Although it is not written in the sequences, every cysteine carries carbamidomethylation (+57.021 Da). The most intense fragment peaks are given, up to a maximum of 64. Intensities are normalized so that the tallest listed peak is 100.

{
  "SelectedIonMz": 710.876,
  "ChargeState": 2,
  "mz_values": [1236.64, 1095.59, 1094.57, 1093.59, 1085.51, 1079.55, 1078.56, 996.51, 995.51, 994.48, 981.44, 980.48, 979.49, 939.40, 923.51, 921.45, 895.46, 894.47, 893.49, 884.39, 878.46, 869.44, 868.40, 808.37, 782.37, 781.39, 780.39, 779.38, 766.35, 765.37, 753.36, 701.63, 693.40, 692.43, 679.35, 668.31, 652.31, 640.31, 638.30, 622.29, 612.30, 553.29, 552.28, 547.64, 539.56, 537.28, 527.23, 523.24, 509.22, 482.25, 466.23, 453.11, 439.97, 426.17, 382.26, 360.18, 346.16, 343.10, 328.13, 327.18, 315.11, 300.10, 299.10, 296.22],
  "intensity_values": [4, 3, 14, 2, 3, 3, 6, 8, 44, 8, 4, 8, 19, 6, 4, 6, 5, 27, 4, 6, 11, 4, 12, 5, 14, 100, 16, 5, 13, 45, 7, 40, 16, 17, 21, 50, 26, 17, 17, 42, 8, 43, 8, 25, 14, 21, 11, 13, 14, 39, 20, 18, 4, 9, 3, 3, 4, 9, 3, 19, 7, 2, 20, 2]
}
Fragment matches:
527.23: y4
640.31: y5 +L
1078.56: y9
343.10: b3 +DLN
668.31: b6 +PNN
781.39: b7 +I
894.47: b8 +L
1236.64: b11 +LND
509.22: y4-H2O
622.29: y5-H2O
482.25: y8-H2O++
537.28: b5-NH3
315.11: a3
1093.59: a10
701.63: parent-H2O++
782.37: b7 isotope
895.46: b8 isotope
1079.55: y9 isotope
Rank 1: DLNPNNILLNDR(+10) (confidence 0.95)
PTMs: a heavy SILAC label on R12
Bond coverage: 5 of 11
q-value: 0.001
Protein: Ribosomal protein S6 kinase delta-1 (RPS6KC1, Q96S38)
Position in protein: 929-940
Taxon: Homo sapiens
Observed mass: 1419.737 Da

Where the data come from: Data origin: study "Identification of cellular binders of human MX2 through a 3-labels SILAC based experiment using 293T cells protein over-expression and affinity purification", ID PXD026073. organism=Homo sapiens. Recorded for this sample: strain: 293T; material: cell lysate; extract: streptavidin affinity purification. For digestion, trypsin was used. Spectra from LTQ Orbitrap Velos. Fragments were measured at unit resolution, so match them within 0.5 m/z.